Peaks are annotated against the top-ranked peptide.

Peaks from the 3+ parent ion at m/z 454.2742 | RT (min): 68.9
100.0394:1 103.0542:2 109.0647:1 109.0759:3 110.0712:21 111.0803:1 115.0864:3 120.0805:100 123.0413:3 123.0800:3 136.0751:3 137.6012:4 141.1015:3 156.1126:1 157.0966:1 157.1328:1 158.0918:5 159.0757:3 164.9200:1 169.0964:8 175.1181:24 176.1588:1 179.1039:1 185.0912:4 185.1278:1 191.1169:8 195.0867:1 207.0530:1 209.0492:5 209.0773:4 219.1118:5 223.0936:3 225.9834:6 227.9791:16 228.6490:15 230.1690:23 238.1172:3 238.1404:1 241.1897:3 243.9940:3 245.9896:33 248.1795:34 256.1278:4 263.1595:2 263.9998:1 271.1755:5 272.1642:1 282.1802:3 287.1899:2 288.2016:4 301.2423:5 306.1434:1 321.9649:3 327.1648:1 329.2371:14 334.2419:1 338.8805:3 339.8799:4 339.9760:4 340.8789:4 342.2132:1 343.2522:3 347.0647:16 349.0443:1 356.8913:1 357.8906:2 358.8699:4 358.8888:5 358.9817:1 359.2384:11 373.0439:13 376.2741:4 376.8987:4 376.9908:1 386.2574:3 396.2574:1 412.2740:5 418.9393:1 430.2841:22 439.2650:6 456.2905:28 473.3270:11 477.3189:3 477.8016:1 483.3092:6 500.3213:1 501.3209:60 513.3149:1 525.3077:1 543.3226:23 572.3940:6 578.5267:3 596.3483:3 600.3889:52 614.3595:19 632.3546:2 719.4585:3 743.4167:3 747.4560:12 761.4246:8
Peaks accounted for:
- imm. F, 120.0805
- int. PA-28, 141.1015
- int. SP-28, 157.0966
- int. AL-28, 157.1328
- y(1)-17, 158.0918
- int. AS, 159.0757
- int. PA, 169.0964
- y(1), 175.1181
- int. SP, 185.0912
- int. AL, 185.1278
- int. FA-28, 191.1169
- int. FA, 219.1118
- y(4)(2+), 228.6490
- intact tag, 230.1690
- int. ASP-18, 238.1172
- int. ASP, 256.1278
- y(5)-18(2+), 263.1595
- y(2)-17, 271.1755
- y(5)(2+), 272.1642
- int. PAL, 282.1802
- y(2), 288.2016
- a(1), 301.2423
- int. FAS, 306.1434
- int. ASPA, 327.1648
- b(1), 329.2371
- y(3)-17, 342.2132
- y(3), 359.2384
- b(2)-18, 412.2740
- b(2), 430.2841
- y(4)-17, 439.2650
- y(4), 456.2905
- a(3), 473.3270
- b(3)-18, 483.3092
- b(3), 501.3209
- y(5)-18, 525.3077
- y(5), 543.3226
- a(4), 572.3940
- y(6)-18, 596.3483
- b(4), 600.3889
- y(6), 614.3595
- a(5), 719.4585
- y(7)-18, 743.4167
- b(5), 747.4560
- y(7), 761.4246
Putative IDs:
* [+229.1629]-VTAVFASPALR (prob. 99%)
Formula: C60[13C]4H106N15[15N]O16; Theoretical neutral mass: 1359.8077 Da; Mass error: -5.1 ppm; Cleavages seen: 10 of 10; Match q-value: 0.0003; Precursor neutral mass: 1359.801 Da; Residues whose order the peaks leave open: none

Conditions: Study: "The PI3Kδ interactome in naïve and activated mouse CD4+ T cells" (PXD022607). The biological material was derived from Mus musculus. Experimental condition: material: CD4+ T cell blasts; extract: streptavidin affinity purification; mixed: p110δ-AviTag vs control pull-down, unstimulated vs TCR-stimulated. The digesting enzyme was trypsin. Acquisition details: instrument Q Exactive Plus, fragmentation HCD.